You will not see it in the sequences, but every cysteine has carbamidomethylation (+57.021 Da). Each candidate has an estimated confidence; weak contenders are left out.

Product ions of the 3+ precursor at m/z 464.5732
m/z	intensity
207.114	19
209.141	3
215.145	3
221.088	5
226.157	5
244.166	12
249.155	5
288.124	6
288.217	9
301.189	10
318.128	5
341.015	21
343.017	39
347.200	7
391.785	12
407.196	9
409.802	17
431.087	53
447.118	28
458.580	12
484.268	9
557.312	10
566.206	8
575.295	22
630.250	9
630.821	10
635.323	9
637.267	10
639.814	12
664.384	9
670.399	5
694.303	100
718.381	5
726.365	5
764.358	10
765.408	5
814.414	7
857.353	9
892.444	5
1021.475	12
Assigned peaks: y3 +MEK 407.196, y7 892.444, y9^2+ +KE 575.295, y10^2+ +E 639.814
First choice: IEKEKEDLMEK
Certainty: confident, 99%
Alternatives: none found
Formula: C59H102N14O22S; Share of listed intensity explained: 9%; Cleavages seen: 4 of 10; Measured neutral mass: 1390.698 Da; Order not fixed by the main ion series: K3-E4, K5-L8, M9-K11

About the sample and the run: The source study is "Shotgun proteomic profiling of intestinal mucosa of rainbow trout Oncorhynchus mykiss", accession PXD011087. Species sampled: Oncorhynchus mykiss. Experimental condition: material: posterior intestinal mucosa; treatment: Yersinia ruckeri biotype 2 (A7959-11) bath exposure; time: 3 days post exposure; extract: FASP tryptic digest. The peptides result from digestion with trypsin. These spectra were measured on TripleTOF 5600.